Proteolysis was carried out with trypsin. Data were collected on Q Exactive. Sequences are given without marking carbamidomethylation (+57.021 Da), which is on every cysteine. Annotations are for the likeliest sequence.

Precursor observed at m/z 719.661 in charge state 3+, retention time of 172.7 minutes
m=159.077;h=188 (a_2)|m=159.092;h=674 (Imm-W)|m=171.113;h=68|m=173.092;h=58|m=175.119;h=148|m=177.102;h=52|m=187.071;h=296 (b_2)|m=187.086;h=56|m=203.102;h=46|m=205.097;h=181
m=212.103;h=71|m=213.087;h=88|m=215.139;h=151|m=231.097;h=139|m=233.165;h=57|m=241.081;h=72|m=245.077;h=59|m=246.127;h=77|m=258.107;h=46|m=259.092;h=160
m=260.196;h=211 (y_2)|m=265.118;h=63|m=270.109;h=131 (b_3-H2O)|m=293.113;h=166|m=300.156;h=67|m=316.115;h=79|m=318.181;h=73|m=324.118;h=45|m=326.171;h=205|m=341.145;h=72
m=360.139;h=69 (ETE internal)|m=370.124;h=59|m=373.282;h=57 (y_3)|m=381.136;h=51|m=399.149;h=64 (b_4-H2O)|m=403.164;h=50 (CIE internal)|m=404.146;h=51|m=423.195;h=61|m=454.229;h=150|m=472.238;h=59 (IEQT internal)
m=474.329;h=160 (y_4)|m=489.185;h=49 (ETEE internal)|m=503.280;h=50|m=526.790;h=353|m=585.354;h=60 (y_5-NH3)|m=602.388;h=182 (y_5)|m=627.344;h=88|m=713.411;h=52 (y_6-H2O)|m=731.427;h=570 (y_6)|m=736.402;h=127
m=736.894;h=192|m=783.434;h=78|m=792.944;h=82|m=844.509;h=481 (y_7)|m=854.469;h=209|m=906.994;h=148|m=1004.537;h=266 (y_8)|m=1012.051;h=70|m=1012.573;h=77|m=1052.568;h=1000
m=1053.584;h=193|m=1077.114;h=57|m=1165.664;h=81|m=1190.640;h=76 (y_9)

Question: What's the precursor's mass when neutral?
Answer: First m/z − 1.00728, then × 3: 2155.961 Da.

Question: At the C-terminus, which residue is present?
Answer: K = lysine.

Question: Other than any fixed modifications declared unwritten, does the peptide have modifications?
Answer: No.

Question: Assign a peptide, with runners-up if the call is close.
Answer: GETEEEYEWCIEQTILK, very high, 99%

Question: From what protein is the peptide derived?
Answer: Adenosylhomocysteinase (ahcY, Q9I685), residues 110 to 126.

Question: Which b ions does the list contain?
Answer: b2.

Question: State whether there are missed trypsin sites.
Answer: None.

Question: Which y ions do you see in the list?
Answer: y2, y3, y4, y5, y6, y7, y8 and y9.